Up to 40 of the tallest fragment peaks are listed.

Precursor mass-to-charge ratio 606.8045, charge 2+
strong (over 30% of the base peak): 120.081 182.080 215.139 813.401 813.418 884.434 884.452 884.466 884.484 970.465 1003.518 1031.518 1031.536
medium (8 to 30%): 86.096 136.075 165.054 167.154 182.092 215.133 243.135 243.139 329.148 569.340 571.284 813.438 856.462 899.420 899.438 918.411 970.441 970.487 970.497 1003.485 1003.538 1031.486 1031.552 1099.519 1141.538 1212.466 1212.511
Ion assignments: 86.096 is L/I immonium; 120.081 is F immonium; 136.075 is Y immonium; 182.080 is y1; 215.139 is a2; 243.135 is b2; 329.148 is y2; 569.340 is b5; 813.418 is b7; 884.452 is b8; 899.420 is y7; 970.465 is y8; 1003.518 is a9; 1031.518 is b9; 1099.519 is y9
Peptide matches:
1. LEAVREDAFY, 99%
PTMs: none
Chemical formula: C55H81N13O18
Precursor error: +10.0 ppm
Backbone bonds with an ion: 7 of 9
Neutral mass: 1211.594 Da
Order taken from the database: V4-R5, E6-D7

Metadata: Origin (species): Homo sapiens. The study asks whether the peptide-editing chaperone tapasin focuses the MHC class I peptide repertoire toward high-affinity ligands. MHC class I peptides were eluted from 721.220 cells engineered to express tapasin and one of three closely related allomorphs: HLA-B*44:02 (tapasin dependent), HLA-B*44:05 (tapasin independent) or HLA-B*44:05 W147A (tapasin dependent). The peptides of each line were fractionated into pools and analysed by mass spectrometry. The sample: strain: LCL 721.220; material: B-lymphoblast cell line; genotype: HLA-B*44:02 with tapasin; extract: MHC class I immunoaffinity purified peptides, acid eluted; fraction: 7. Sample preparation did not include digestion with a protease. Instrument: TripleTOF 5600.